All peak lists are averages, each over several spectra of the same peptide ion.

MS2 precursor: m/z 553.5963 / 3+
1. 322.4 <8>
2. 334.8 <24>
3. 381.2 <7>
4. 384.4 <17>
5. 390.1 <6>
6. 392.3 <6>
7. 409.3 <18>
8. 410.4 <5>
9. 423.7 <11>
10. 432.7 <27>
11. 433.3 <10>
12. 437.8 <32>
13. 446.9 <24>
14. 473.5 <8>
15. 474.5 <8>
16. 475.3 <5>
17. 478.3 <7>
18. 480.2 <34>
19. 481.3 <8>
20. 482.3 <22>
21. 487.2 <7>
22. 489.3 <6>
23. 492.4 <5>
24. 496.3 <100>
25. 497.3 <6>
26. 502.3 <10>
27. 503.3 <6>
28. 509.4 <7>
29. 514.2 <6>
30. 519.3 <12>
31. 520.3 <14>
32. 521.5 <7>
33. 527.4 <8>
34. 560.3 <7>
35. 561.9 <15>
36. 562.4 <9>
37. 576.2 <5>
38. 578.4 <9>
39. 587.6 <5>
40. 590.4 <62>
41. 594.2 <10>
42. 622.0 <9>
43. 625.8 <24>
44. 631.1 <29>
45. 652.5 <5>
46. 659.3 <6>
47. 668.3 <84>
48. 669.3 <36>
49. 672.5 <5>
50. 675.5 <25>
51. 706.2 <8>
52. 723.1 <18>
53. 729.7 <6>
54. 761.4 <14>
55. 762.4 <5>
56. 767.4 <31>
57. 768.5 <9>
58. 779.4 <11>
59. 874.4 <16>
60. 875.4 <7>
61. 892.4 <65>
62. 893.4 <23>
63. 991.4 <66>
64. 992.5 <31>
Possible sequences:
1. Q[Gln->pyro-Glu]HHYETIVMGASFR (prob. 99%)
Mods: cyclisation to pyroglutamate on Q1
Molecular formula: C74H107N21O21S
Share of listed intensity explained: 64%
Fragment annotation: 409.3 -> y3; 480.2 -> y4; 668.3 -> y6; 334.8 -> y6(2+); 767.4 -> y7; 384.4 -> y7(2+); 779.4 -> b6; 892.4 -> b7; 446.9 -> b7(2+); 991.4 -> b8; 496.3 -> b8(2+); 561.9 -> b9(2+); 590.4 -> b10(2+); 625.8 -> b11(2+); 519.3 -> y5-H2O; 482.3 -> y9-H2O(2+); 874.4 -> b7-H2O; 437.8 -> b7-H2O(2+); 410.4 -> y3 iso1; 481.3 -> y4 iso1; 768.5 -> y7 iso1; 893.4 -> b7 iso1; 992.5 -> b8 iso1

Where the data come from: The sample was taken from Escherichia coli. MS2 fragmentation method: CID. Expect fragment mass errors of up to 0.5 m/z.